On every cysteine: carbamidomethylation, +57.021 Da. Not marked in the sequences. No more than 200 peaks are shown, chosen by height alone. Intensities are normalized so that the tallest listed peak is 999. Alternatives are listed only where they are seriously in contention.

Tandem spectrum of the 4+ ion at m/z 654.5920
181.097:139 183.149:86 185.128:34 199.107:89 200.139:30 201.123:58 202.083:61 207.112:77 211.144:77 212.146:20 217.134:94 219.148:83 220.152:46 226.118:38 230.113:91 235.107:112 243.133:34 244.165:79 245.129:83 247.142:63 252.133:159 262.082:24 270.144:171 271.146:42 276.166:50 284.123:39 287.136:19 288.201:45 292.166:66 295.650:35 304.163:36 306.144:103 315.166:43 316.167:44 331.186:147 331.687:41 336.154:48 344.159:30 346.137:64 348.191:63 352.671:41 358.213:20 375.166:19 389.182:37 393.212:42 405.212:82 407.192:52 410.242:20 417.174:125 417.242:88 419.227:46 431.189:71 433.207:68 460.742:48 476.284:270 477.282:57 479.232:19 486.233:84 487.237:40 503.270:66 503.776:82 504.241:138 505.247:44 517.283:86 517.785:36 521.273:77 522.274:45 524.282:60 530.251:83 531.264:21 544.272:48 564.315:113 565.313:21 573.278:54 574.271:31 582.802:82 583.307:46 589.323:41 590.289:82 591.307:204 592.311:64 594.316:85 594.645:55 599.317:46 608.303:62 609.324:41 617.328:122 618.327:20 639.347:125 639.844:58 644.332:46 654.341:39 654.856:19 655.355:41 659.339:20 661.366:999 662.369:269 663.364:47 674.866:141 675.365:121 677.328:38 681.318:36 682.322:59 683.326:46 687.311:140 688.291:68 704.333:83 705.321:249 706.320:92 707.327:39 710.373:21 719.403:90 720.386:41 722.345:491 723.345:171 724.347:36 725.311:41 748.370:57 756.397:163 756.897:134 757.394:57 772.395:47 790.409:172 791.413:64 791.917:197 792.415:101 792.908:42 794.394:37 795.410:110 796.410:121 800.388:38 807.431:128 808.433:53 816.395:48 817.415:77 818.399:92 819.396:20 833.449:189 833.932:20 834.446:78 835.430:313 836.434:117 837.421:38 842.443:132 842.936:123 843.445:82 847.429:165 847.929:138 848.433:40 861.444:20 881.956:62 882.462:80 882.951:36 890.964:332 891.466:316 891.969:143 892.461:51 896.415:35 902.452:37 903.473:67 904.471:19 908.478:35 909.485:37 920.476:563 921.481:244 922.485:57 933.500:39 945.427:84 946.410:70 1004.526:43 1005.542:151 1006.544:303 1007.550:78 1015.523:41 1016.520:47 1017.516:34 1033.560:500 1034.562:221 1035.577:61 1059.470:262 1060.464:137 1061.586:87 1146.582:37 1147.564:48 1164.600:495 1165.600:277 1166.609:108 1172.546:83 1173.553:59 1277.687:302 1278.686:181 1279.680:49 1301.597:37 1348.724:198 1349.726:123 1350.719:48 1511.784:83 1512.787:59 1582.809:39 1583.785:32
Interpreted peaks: y_2 +TR 276.166; y_4 +SI 476.284; y_5 +D 591.307; y_6 +K 719.403; y_7 +N 833.449; y_8 +S 920.476; y_8++ 460.742; y_9 +L 1033.560; y_9++ 517.283; y_10 +M 1164.600; y_10++ 582.802; y_11 +L 1277.687; y_11++ 639.347; y_12 +A 1348.724; y_12++ 674.866; y_13 +Y 1511.784; y_13++ 756.397; y_14++ +A 791.917; y_15++ +T 842.443; y_16++ +P 890.964; y_16+++ 594.316; y_18++ +NI 1004.526; b_2 +KY 292.166; b_3 +T 393.212; b_4 +Q 521.273; b_5 +S 608.303; b_6 +N 722.345; b_7 +I 835.430; b_14 1582.809; y_10-H2O 1146.582; y_10-NH3 1147.564; y_15-NH3++ 833.932; y_16-H2O++ 881.956; y_16-NH3++ 882.462; b_4-NH3 504.241; b_4-H2O++ 252.133; b_5-H2O 590.289; b_5-H2O++ 295.650; b_6-H2O 704.333; b_6-NH3 705.321; b_6-H2O++ 352.671; b_7-H2O 817.415; b_7-NH3 818.399; b_9-H2O 1015.523; b_10-NH3++ 544.272; a_7 807.431; internal-PT-H2O 181.097; internal-IP-CO 183.149; internal-AL 185.128; internal-PT 199.107; internal-SN 202.083; internal-AY-CO 207.112; internal-IP 211.144; internal-LM-CO 217.134; internal-TQ 230.113; internal-AY 235.107; internal-LM 245.129; internal-PTA 270.144; internal-AYA 306.144; internal-SNI 315.166; internal-ALM 316.167; internal-TAY 336.154; internal-YAL 348.191; internal-LML 358.213; internal-TAYA 407.192; internal-AYAL 419.227; internal-TQSN 431.189; internal-PTAY 433.207; internal-YALM 479.232; internal-PTAYAL 617.328; internal-IP 13C 212.146; internal-PTA 13C 271.146; b_4-NH3 13C 505.247; y_9++ 13C 517.785; b_4 13C 522.274; y_10++ 13C 583.307; y_5 13C 592.311; y_16+++ 13C 594.645; internal-PTAYAL 13C 618.327; y_11++ 13C 639.844; y_12++ 13C 675.365; b_6-NH3 13C 706.320; b_6-NH3 13C2 707.327; b_6 13C 723.345; b_6 13C2 724.347; y_13++ 13C 756.897; y_13++ 13C2 757.394; y_14++ 13C 792.415; a_7 13C 808.433; b_7-NH3 13C 819.396; y_7 13C 834.446; b_7 13C 836.434; y_16++ 13C 891.466; y_16++ 13C2 891.969; y_8 13C 921.481; y_8 13C2 922.485; b_9-H2O 13C 1016.520; b_9-H2O 13C2 1017.516; y_9 13C 1034.562; y_10 13C 1165.600; y_10 13C2 1166.609; y_11 13C 1278.686; y_11 13C2 1279.680; y_12 13C 1349.726; y_12 13C2 1350.719; y_13 13C 1512.787
Leading candidate: KYTQSNIPTAYALMLSNKDSITR
Confidence in the match: 0.99
Modifications: none | Formula: C114H187N31O37S | Precursor mass error: -1.4 ppm | Bonds covered: 19 of 22 | From protein: Glucosyltransferase-S (gtfD, P49331) | Residues the ladder does not order: K1-Y2, S20-I21, T22-R23
Probably mixed in: LSSVHYEENLEPFIER (3+), giving b_2 201.123; y_2 304.163; y_3 417.242; b_5 524.282; y_4 564.315; y_5 661.366; y_6 790.409; b_8 945.427; b_9 1059.470; b_11 1301.597

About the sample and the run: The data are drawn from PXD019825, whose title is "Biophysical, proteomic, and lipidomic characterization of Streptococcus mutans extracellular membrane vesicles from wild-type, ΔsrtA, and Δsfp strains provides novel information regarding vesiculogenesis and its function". Species of origin: Streptococcus mutans serotype C. Experimental condition: material: cytoplasmic membrane; medium: Terleckyj defined medium; genotype: srtA deletion. The protease here was trypsin. Instrument = Q Exactive HF.